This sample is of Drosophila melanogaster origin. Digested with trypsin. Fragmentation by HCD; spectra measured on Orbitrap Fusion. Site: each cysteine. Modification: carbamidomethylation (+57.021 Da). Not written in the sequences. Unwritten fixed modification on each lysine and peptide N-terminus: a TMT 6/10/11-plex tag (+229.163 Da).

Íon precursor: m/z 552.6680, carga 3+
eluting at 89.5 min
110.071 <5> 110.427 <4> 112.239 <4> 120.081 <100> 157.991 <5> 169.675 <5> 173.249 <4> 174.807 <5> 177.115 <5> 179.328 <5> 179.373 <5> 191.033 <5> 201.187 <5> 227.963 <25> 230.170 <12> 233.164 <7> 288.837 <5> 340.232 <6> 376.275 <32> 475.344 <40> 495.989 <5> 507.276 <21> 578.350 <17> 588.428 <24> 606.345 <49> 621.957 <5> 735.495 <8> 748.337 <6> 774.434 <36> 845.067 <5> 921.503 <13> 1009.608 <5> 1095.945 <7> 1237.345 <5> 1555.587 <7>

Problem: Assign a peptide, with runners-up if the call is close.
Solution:
  YNVPAFFLVK [0.99]

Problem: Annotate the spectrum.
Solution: 120.081 [F immonium]; 606.345 [b3]; 475.344 [y2]; 774.434 [b5]; 376.275 [y1]; 588.428 [y3]; 507.276 [b2]; 578.350 [a3]; 921.503 [b6]; 230.170 [tag ion]; 735.495 [y4]